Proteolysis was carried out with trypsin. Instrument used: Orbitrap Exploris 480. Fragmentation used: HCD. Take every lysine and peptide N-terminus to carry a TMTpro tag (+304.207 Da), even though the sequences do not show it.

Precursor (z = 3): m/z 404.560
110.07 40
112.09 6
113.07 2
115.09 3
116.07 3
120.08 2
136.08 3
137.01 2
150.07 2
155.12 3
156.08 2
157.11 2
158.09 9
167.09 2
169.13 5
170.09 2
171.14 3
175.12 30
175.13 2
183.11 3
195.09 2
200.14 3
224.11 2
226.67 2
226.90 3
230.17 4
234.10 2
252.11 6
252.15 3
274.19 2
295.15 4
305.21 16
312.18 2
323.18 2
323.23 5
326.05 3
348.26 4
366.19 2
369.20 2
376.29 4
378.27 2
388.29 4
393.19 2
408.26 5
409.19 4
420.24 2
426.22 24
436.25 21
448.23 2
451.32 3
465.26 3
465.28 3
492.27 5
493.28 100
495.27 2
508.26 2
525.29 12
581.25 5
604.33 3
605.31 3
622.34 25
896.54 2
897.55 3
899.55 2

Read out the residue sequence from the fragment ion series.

At charge 3+, a precursor m/z of 404.560 gives a neutral mass of 1210.658 Da.

y series, read from the C-terminus, beginning at water plus a proton (19.018):
y1 175.12: +156.10 = R
y2 312.18: +137.06 = H
y3 369.20: +57.02 = G
y4 426.22: +57.02 = G
y5 525.29: +99.07 = V
y6 622.34: +97.05 = P
Step from the last y ion to MH+: 589.33 = residues not identified by this step

The b-ion series, read from the N-terminus, with a start of 1.007 (one proton):
b1 436.25: +435.24 = M with the terminal +304.21
b2 493.28: +57.03 = G

From b 493.28, y 622.34 and the neutral mass: 97.05 = P

Peptide match MGPPVGGHR; calc. mass 1210.657 Da.

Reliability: 99%
Explained peaks:
H immonium 110.07
R-NH3 immonium 112.09
y(1)-H2O 157.11
y(1)-NH3 158.09
internal GH-CO 167.09
y(1) 175.12
internal GH 195.09
internal GGH 252.11
y(2)-NH3 295.15
whole tag 305.21
y(2) 312.18
y(3) 369.20
a(1) 408.26
y(4)-NH3 409.19
y(4) 426.22
b(1) 436.25
internal PVGGH 448.23
a(2) 465.28
b(2) 493.28
y(5)-NH3 508.26
y(5) 525.29
y(6)-NH3 605.31
y(6) 622.34